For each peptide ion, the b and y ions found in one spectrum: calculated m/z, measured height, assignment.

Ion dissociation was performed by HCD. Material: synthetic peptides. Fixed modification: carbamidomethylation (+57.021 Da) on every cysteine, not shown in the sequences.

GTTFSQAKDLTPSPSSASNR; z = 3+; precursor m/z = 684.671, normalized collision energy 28
159.0764;3% b2
175.1190;1% y1
260.1241;1% b3
359.6776;75% y7²⁺
376.1939;3% y3
403.1936;9% y8²⁺
407.1925;1% b4
447.2310;6% y4
451.7200;76% y9²⁺
502.2438;10% y10²⁺
534.2631;15% y5
575.7906;12% b11²⁺
621.2951;15% y6
622.2831;5% b6
667.8329;2% b13²⁺
680.3468;1% y13²⁺
693.3203;4% b7
715.8654;3% y14²⁺
716.3594;1% b14²⁺
718.3478;75% y7
779.8947;1% y15²⁺
805.3799;21% y8
823.4106;13% y16²⁺
896.9448;8% y17²⁺
902.4326;100% y9
936.4421;10% b9
947.4687;3% y18²⁺
1003.4803;6% y10
1049.5262;15% b10
1150.5739;37% b11
1334.6587;3% b13

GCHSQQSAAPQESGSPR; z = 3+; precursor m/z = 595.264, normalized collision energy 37
175.1190;5% y1
272.1717;8% y2
355.1183;9% b3
359.2037;5% y3
380.6828;4% y7²⁺
416.2252;12% y4
428.6720;5% b8²⁺
429.2092;50% y8²⁺
442.1503;10% b4
503.2572;51% y5
570.2089;13% b5
632.2998;68% y6
698.2675;7% b6
760.3584;38% y7
785.2995;9% b7
856.3366;16% b8
857.4112;100% y8
927.3737;23% b9
928.4483;16% y9

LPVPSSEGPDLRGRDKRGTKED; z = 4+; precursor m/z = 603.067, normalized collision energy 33
134.0448;2% y1
211.1441;16% b2
310.2125;4% b3
391.1823;1% y3
417.2274;2% y7²⁺
477.5989;12% y12³⁺
526.2741;5% b15³⁺
567.2993;3% y15³⁺
581.3022;1% y10²⁺
639.3242;3% y17³⁺
668.3349;7% y18³⁺
700.6858;100% y19³⁺
705.3526;1% y6
715.8948;5% y12²⁺
716.3942;3% b20³⁺
733.7086;11% y20³⁺
766.0595;3% y21³⁺
788.9075;1% b15²⁺
821.9346;1% y14²⁺
833.4476;3% y7
850.4454;2% y15²⁺
958.4827;1% y17²⁺
979.4731;1% b10
1001.9987;2% y18²⁺
1050.5250;3% y19²⁺

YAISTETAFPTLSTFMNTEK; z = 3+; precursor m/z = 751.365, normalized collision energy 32
147.1128;76% y1
235.1077;95% b2
377.2031;19% y3
491.2460;44% y4
622.2865;44% y5
634.8132;32% y11²⁺
708.3474;37% y12²⁺
769.3549;55% y6
870.4026;75% y7
957.4346;100% y8
984.4673;18% b9
1171.5664;27% y10
1268.6191;34% y11